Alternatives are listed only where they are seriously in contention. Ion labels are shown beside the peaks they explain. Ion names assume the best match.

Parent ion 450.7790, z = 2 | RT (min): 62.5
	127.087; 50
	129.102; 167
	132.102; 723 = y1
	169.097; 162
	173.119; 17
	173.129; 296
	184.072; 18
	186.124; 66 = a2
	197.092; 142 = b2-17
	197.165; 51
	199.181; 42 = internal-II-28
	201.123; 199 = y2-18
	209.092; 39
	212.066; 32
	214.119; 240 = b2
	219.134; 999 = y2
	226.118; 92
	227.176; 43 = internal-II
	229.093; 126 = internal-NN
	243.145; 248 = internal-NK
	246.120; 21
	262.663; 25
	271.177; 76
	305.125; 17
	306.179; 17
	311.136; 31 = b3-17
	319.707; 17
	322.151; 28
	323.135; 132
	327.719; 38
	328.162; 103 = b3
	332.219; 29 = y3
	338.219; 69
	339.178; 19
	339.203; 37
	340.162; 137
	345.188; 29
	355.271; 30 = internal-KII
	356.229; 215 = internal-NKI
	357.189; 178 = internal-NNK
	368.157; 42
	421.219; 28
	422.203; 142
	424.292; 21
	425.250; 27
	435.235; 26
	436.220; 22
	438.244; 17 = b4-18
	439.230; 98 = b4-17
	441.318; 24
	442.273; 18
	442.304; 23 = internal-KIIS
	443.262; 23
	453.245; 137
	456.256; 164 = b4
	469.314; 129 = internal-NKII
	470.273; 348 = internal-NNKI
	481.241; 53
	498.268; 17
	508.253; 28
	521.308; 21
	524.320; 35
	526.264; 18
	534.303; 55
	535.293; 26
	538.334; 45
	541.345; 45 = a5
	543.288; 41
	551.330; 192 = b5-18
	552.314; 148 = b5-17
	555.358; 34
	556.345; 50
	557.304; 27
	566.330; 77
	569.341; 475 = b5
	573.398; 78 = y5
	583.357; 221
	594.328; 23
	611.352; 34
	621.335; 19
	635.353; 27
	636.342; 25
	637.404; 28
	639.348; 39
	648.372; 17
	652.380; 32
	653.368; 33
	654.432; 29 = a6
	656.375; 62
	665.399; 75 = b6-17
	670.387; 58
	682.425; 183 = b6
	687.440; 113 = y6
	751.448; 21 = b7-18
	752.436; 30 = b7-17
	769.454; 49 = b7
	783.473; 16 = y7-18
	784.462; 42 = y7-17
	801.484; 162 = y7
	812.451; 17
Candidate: VNNKIISL (99%)
Chemical formula: C40H73N11O12; Calculated monoisotopic mass: 899.5440 Da; Precursor mass error: -0.6 ppm; Explained intensity: 64%; Backbone bonds with an ion: 7 of 7

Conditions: Proteolysis was carried out with Asp-N. Acquisition: HCD on Orbitrap Exploris 480.